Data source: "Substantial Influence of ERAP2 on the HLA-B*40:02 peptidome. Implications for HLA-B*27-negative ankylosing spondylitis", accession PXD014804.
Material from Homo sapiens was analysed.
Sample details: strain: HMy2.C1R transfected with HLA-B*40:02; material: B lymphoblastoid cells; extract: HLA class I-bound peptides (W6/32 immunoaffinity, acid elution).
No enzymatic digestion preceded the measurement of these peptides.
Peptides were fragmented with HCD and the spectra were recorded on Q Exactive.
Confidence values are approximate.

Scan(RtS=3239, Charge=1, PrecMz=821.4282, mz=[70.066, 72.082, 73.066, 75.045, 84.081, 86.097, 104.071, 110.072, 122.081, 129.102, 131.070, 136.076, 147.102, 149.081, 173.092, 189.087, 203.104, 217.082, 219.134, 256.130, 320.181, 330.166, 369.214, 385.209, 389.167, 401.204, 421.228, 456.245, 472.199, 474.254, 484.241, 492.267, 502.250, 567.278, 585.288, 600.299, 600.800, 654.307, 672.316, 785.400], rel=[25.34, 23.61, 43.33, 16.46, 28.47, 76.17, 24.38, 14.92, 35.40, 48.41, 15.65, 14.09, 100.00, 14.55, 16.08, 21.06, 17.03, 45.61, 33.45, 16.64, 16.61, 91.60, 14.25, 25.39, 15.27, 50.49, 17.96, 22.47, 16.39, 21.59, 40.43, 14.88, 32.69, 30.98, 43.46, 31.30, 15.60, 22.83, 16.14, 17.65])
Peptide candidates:
1. SEIATTSL, almost certain, 99%
Elemental formula: C34H60N8O15 | Calculated mass: 820.4178 Da | Precursor mass error: +3.8 ppm | Bond coverage: 5 of 7 | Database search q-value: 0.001 | Order not shown by the fragments: S1-E2, S7-L8
Annotated peaks:
m/z 330.166: b3
m/z 86.097: imm L/I
m/z 401.204: b4
m/z 217.082: b2
m/z 585.288: b6-H2O
m/z 484.241: b5-H2O
m/z 219.134: y2
m/z 502.250: b5
m/z 474.254: y5-H2O
m/z 189.087: a2
m/z 421.228: y4
m/z 203.104: TT internal
m/z 320.181: y3
m/z 672.316: b7-H2O
m/z 173.092: AT internal
m/z 492.267: y5